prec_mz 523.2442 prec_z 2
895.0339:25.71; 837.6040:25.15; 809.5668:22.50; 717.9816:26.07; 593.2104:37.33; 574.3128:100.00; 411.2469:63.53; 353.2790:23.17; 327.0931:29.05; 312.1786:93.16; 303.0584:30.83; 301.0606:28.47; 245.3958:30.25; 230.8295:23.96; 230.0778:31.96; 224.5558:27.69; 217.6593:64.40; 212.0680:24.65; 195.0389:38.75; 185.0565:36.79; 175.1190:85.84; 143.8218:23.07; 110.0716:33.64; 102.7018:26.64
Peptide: DNGGQYVHR
Conf.: confident
Other contenders: n/a
Modified residues: none
Formula: C43H64N16O15
Monoisotopic mass: 1044.4737 Da
Error: +0.1 ppm
Matched intensity: 48%
Bond coverage: 5 of 8
Species: Methanocaldococcus jannaschii
Specificity: one end was not made by the enzyme
Labelled peaks:
| m/z | ion |
|---|---|
| 574.3128 | y4+ |
| 312.1786 | y2+ |
| 175.1190 | y1+ |
| 411.2469 | y3+ |
| 110.0716 | H immonium |
| 230.0778 | b2+ |
| 327.0931 | b4-NH3+ |
| 212.0680 | b2-H2O+ |

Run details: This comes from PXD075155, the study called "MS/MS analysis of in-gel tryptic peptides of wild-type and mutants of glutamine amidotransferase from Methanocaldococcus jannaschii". Material from Methanocaldococcus jannaschii was analysed. Experimental condition: material: purified recombinant glutamine amidotransferase, in-gel tryptic peptides; genotype: D110N substitution. Digested with trypsin. The instrument in this experiment was Q Exactive HF.